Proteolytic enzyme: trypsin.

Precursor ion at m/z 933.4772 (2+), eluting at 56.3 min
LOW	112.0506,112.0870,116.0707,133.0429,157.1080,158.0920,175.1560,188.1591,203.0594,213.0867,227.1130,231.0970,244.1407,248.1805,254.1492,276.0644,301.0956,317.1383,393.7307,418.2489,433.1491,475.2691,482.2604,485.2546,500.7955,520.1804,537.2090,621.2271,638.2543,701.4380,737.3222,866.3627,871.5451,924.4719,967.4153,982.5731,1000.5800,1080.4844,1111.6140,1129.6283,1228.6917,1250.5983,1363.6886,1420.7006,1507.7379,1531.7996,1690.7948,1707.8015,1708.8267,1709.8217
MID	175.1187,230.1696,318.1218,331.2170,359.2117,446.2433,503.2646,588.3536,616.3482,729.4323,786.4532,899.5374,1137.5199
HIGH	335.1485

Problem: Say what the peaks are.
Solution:
- y1 +R, 175.1187
- y2 +C[Carbamidomethyl], 335.1485
- y4 +SD, 537.2090
- y5 +T, 638.2543
- y6 +V, 737.3222
- y7 +E, 866.3627
- y8 +T, 967.4153
- y10 +GL, 1137.5199
- y11 +L, 1250.5983
- y12 +L, 1363.6886
- y13 +G, 1420.7006
- y14 +S, 1507.7379
- b1 +[TMT6plex]-E, 359.2117
- b2 +S, 446.2433
- b3 +G, 503.2646
- b4 +L, 616.3482
- b5 +L, 729.4323
- b6 +G, 786.4532
- b7 +L, 899.5374
- b8 +T, 1000.5800
- b9 +E, 1129.6283
- b10 +V, 1228.6917
- b13 +TSD, 1531.7996
- y1-H2O, 157.1080
- y1-NH3, 158.0920
- y2-H2O, 317.1383
- y2-NH3, 318.1218
- y3-NH3, 433.1491
- y4-NH3, 520.1804
- y5-NH3, 621.2271
- b3-H2O, 485.2546
- b8-H2O, 982.5731
- b9-H2O, 1111.6140
- a1, 331.2170
- a2, 418.2489
- a3, 475.2691
- a4, 588.3536
- a5, 701.4380
- a7, 871.5451
- precursor-H2O^2, 924.4719
- internal TE-H2O, 213.0867
- internal TE, 231.0970
- internal DC[Carbamidomethyl], 276.0644
- Imm-R-NH3, 112.0870
- Imm-C(cam), 133.0429
- whole tag, 230.1696

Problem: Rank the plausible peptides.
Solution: [TMT6plex]-ESGLLGLTEVTSDC[Carbamidomethyl]R
How sure: near certain, 99%

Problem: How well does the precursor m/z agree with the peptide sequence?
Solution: The expected m/z is 933.4774, making the error -0.3 ppm.

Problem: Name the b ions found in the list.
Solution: b1, b2, b3, b4, b5, b6, b7, b8, b9, b10 and b13.

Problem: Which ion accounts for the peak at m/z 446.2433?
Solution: The ion at m/z 446.2433 is b2, corresponding to the first 2 residues (ES), charge 1+.

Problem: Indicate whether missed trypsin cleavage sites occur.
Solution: The peptide contains none.